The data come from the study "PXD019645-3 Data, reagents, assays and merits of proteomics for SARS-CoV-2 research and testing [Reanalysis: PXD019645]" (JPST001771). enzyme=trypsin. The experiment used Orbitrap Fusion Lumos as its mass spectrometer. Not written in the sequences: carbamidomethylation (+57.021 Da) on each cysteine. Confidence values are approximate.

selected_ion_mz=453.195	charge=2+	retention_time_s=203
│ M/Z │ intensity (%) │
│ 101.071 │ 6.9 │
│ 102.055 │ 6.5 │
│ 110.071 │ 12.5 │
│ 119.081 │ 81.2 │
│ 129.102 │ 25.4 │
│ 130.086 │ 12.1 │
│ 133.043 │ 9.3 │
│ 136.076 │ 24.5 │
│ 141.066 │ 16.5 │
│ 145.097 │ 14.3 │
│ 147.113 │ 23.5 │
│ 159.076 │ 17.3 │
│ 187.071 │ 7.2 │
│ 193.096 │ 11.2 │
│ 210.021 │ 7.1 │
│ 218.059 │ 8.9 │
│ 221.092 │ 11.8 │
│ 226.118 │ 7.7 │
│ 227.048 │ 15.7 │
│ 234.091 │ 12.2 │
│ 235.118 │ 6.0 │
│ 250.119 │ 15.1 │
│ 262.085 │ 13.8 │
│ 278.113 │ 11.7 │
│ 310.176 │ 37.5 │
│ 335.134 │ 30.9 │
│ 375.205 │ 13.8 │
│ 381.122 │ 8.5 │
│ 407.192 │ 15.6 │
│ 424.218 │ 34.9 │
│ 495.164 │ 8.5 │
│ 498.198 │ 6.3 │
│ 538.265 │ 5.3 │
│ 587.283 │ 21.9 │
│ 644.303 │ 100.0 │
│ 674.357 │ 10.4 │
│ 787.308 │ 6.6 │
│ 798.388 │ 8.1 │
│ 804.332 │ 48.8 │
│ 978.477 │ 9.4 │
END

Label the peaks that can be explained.
mz,ion
147.113,y1
310.176,y2
424.218,y3
587.283,y4
644.303,y5
804.332,y6
262.085,b2
129.102,y1-H2O
130.086,y1-NH3
407.192,y3-NH3
787.308,y6-NH3
234.091,a2
193.096,int(GY-CO)
218.059,int(CG)
221.092,int(GY)
250.119,int(YN-CO)
278.113,int(YN)
335.134,int(GYN)
381.122,int(CGY)
495.164,int(CGYN)
498.198,int(GYNY)
133.043,Imm-C(cam)
136.076,Imm-Y

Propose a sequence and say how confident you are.
1. TCGYNYK - 99%

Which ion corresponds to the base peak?
The peak at m/z 644.303 is y5: the last 5 residues (GYNYK), charge 1+.

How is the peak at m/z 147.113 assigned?
The ion y1 gives the peak at m/z 147.113; it corresponds to the last residue (K), charge 1+.

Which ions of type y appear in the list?
y1, y2, y3, y4, y5 and y6.

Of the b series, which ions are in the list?
b2.